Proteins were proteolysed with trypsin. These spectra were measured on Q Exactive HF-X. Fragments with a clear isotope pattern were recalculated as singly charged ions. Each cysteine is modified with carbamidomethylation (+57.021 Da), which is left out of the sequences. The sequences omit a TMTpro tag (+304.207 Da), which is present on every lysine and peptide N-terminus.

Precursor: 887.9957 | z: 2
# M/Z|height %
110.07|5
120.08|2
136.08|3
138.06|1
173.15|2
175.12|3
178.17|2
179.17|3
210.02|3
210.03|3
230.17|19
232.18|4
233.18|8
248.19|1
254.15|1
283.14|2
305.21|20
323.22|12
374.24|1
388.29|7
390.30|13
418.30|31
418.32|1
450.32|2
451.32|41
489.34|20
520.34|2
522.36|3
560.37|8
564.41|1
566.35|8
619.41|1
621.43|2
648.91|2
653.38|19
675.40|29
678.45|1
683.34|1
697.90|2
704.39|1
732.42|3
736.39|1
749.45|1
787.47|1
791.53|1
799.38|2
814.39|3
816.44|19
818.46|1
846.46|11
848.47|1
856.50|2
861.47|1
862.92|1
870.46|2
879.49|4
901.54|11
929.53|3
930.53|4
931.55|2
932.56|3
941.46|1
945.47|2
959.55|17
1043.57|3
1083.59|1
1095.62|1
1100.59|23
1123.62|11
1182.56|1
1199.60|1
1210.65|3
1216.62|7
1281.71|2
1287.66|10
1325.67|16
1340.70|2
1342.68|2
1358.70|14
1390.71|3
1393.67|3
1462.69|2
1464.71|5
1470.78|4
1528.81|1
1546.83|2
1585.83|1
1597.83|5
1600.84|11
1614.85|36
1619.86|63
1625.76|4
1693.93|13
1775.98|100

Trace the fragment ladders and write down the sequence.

The precursor appears at m/z 887.9957 with charge 2+; its neutral mass is 1773.977 Da.

The y-ion series, read from the C-terminus, with a start of 19.018 (water plus a proton):
y1 451.32: +432.30 = K(+304.21)
y2 566.35: +115.03 = D
y3 653.38: +87.03 = S
y4 816.44: +163.06 = Y
y5 929.53: +113.09 = L/I
y6 1043.57: +114.04 = N
y7 1100.59: +57.02 = G
Subtracting the last y ion from MH+: 674.39 = a stretch that the mass alone does not identify

b ions: N-terminus first, starting mass one proton (1.007):
b1 418.30: +417.29 = L/I with the terminal +304.21
b2 489.34: +71.04 = A
b3 560.37: +71.03 = A
b4 675.40: +115.03 = D
b5 732.42: +57.02 = G
b6 846.46: +114.04 = N
b7 959.55: +113.09 = L/I

It matches LAADGNIYSDK, which is 1773.976 Da by calculation. The steps do not tell L from I, so the letters chosen there are not shown by the ladders.

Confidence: very strong
Annotation:
451.32: y1
566.35: y2
653.38: y3
816.44: y4
929.53: y5
1043.57: y6
1100.59: y7
418.30: b1
489.34: b2
560.37: b3
675.40: b4
732.42: b5
846.46: b6
959.55: b7
390.30: a1
931.55: a7
136.08: immonium Y
305.21: intact tag